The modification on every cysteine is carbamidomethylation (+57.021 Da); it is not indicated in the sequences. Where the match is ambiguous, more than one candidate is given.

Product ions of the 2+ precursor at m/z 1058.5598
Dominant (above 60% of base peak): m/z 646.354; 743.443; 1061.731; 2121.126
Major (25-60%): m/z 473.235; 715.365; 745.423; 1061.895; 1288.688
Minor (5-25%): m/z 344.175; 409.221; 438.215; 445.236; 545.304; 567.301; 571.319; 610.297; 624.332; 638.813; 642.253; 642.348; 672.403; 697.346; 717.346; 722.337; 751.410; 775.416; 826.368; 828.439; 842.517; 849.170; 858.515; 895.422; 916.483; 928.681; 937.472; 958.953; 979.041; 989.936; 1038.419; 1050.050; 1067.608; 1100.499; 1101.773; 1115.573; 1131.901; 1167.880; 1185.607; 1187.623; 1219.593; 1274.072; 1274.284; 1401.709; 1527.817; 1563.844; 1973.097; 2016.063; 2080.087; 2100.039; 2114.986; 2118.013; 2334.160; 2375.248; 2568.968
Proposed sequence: GAASSVLELTEAELVTAEAVR, 90%
Modifications: none
Elemental formula: C90H154N24O34
Calculated monoisotopic mass: 2115.1059 Da
Precursor error: -0.4 ppm
Bond coverage: 8 of 20
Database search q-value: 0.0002
Protein: Cytosolic 10-formyltetrahydrofolate dehydrogenase (ALDH1L1, O75891)
Location: 308-328
Protein's organism: Homo sapiens
Observed mass: 2115.105 Da
Fragment assignments: 646.354 y6, 1288.688 y12, 473.235 b6, 745.423 y7, 715.365 b8, 858.515 y8, 828.439 b9, 545.304 y5, 697.346 b8-H2O, 1187.623 y11, 1050.050 prec-NH3++

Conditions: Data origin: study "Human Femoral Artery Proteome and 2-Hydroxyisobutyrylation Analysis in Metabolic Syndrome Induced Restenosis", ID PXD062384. Species: Homo sapiens. Protease for the digest: trypsin. The data come from timsTOF Pro. The software merged each recognised isotope cluster into one peak at charge 1.